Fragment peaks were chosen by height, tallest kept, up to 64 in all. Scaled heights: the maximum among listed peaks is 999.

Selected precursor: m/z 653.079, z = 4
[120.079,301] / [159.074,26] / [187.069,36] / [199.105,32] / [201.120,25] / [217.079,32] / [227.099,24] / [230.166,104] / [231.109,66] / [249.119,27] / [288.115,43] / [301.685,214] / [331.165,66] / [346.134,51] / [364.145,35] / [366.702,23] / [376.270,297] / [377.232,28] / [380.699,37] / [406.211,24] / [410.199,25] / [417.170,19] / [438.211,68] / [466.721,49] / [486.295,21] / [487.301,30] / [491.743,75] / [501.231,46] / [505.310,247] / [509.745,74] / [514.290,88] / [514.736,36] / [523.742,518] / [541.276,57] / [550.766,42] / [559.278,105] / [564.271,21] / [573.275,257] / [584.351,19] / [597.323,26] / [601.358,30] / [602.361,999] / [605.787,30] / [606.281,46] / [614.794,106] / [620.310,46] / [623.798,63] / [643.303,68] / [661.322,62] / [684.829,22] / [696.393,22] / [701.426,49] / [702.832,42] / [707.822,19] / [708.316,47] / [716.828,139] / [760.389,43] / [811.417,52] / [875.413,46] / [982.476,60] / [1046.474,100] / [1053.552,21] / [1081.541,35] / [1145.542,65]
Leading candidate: [TMT6plex]-FHM[Oxidation]VDGNVTGEFTDLVPEK[TMT6plex]
ID confidence: secure, 99%
Modifications: a TMT 6/10/11-plex tag on the N-terminus, oxidation on M3 and a TMT 6/10/11-plex tag on K19; Elemental formula: C111[13C]8H183N25[15N]2O36S; Calculated mass: 2608.3249 Da; Intensity explained: 87%; Bonds covered: 14 of 18; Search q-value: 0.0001; Source protein: Activator of 90 kDa heat shock protein ATPase homolog 1 (Ahsa1, Q8BK64); Position in protein: 250-268; Order not fixed by the main ion series: G10-E11, F12-L15
Interpreted peaks:
[120.079,301] imm(F) / [159.074,26] int(TG) / [187.069,36] int(GE) / [199.105,32] int(PE-CO) / [201.120,25] int(VT) / [217.079,32] int(TD) / [227.099,24] int(PE) / [230.166,104] tag ion / [231.109,66] int(FT-H2O) / [249.119,27] int(FT) / [288.115,43] int(TGE) / [301.685,214] y3 2+ / [331.165,66] b3 2+ / [346.134,51] int(FTD-H2O) / [364.145,35] int(FTD) / [366.702,23] ? / [376.270,297] y1 / [377.232,28] b1 / [380.699,37] b4 2+ / [406.211,24] ? / [410.199,25] ? / [417.170,19] ? / [438.211,68] b5 2+ / [466.721,49] b6 2+ / [486.295,21] a2 / [487.301,30] y2-H2O / [491.743,75] ? / [501.231,46] ? / [505.310,247] y2 / [509.745,74] ? / [514.290,88] b2 / [514.736,36] b7-H2O 2+ / [523.742,518] b7 2+ / [541.276,57] ? / [550.766,42] ? / [559.278,105] ? / [564.271,21] b8-H2O 2+ / [573.275,257] b8 2+ / [584.351,19] y3-H2O / [597.323,26] b3-CH4SO / [601.358,30] ? / [602.361,999] y3 / [605.787,30] ? / [606.281,46] ? / [614.794,106] b9-H2O 2+ / [620.310,46] ? / [623.798,63] b9 2+ / [643.303,68] b10-H2O 2+ / [661.322,62] b3 / [684.829,22] ? / [696.393,22] b4-CH4SO / [701.426,49] y4 / [702.832,42] ? / [707.822,19] b11-H2O 2+ / [708.316,47] b11-NH3 2+ / [716.828,139] b11 2+ / [760.389,43] b4 / [811.417,52] b5-CH4SO / [875.413,46] b5 / [982.476,60] b7-CH4SO / [1046.474,100] b7 / [1053.552,21] ? / [1081.541,35] b8-CH4SO / [1145.542,65] b8

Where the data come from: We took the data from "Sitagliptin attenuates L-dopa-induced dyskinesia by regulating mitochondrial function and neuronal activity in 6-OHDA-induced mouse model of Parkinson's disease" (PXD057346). The specimen is from Mus musculus. Experimental condition: run type: fraction series; material: striatum; mixed conditions: vehicle + L-dopa and sitagliptin + L-dopa; fraction: fraction 01. Proteolysis was carried out with trypsin. MS/MS on Orbitrap Exploris 240, fragmentation by HCD.